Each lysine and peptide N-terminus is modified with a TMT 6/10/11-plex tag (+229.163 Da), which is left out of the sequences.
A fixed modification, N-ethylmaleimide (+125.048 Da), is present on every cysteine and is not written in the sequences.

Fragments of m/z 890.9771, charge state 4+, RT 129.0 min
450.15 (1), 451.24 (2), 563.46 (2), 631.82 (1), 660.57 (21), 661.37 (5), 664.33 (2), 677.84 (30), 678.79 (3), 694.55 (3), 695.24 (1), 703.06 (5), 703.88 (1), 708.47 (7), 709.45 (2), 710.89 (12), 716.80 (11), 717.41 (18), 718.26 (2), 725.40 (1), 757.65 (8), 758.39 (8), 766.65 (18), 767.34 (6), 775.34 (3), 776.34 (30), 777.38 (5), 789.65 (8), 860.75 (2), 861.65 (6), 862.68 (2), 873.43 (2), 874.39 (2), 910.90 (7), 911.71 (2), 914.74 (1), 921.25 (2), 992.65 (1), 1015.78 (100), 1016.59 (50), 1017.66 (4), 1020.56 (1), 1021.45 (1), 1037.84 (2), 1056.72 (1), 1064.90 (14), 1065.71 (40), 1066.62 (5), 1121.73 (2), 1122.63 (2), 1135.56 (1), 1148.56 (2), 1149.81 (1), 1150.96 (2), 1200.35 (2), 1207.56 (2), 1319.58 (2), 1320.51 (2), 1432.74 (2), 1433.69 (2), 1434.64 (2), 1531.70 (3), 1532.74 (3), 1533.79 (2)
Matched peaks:
m/z 1015.78: y16²⁺
m/z 677.84: y16³⁺
m/z 660.57: b9²⁺
m/z 766.65: b11²⁺
m/z 1064.90: y17²⁺
m/z 710.89: y17³⁺
m/z 716.80: b10²⁺
m/z 789.65: y12²⁺
m/z 767.34: y19³⁺
m/z 1531.70: b11
m/z 1532.74: b11+i
m/z 664.33: b4
m/z 1148.56: b7
m/z 1432.74: b10
m/z 1433.69: b10+i
m/z 1207.56: y20²⁺
Call: YASICQQNGIVPIVE[Methyl]PEILPDGDHDLK 85%; alternatively none of these 15%
Mods: methylation on E15 | Chemical formula: C154[13C]8H256N36[15N]2O49S | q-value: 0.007 | Precursor neutral mass: 3559.879 Da

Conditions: Origin (species): Mus musculus. The sample was digested using trypsin. Which instrument and fragmentation? LTQ Orbitrap Velos and CID. Fragments were measured at unit resolution, so match them within 0.5 m/z.